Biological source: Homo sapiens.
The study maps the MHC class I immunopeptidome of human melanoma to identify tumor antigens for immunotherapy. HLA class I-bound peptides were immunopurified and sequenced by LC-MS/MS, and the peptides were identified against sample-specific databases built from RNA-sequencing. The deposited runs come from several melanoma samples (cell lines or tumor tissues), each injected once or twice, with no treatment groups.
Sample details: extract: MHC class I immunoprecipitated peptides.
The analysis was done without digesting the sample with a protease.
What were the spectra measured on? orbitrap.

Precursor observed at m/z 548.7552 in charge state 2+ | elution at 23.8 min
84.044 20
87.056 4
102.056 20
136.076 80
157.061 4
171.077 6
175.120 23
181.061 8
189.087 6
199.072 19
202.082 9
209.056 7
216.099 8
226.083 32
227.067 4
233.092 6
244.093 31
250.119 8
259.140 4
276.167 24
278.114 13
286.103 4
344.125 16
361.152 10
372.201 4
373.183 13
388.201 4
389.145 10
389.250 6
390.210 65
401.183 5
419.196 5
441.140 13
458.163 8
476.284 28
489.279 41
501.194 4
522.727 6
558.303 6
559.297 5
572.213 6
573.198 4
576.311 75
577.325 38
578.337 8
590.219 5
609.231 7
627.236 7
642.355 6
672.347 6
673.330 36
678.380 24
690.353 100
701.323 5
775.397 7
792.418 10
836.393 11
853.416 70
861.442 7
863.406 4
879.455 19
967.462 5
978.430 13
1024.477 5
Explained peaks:
mz,ion
84.044,imm(E-H2O)
87.056,imm(N)
102.056,a(1)
136.076,imm(Y)
175.120,y(1)
202.082,internal NS
216.099,a(2)
226.083,b(2)-H2O
227.067,b(2)-NH3
244.093,b(2)
250.119,internal NY-CO
259.140,y(2)-NH3
276.167,y(2)
278.114,internal NY
372.201,y(3)-H2O
373.183,y(3)-NH3
389.145,b(3)-H2O
390.210,y(3)
489.279,y(4)
558.303,y(5)-H2O
576.311,y(5)
590.219,b(5)-H2O
672.347,y(6)-H2O
673.330,y(6)-NH3
690.353,y(6)
836.393,y(7)-NH3
853.416,y(7)
967.462,y(8)
Suggested sequence: ENYNSVNTR (confidence 0.99)
Molecular formula: C44H69N15O18 | Calculated monoisotopic mass: 1095.4945 Da | Protein match: Syntaxin-4 (STX4, Q12846) | Residues: 113-121 | Organism: Homo sapiens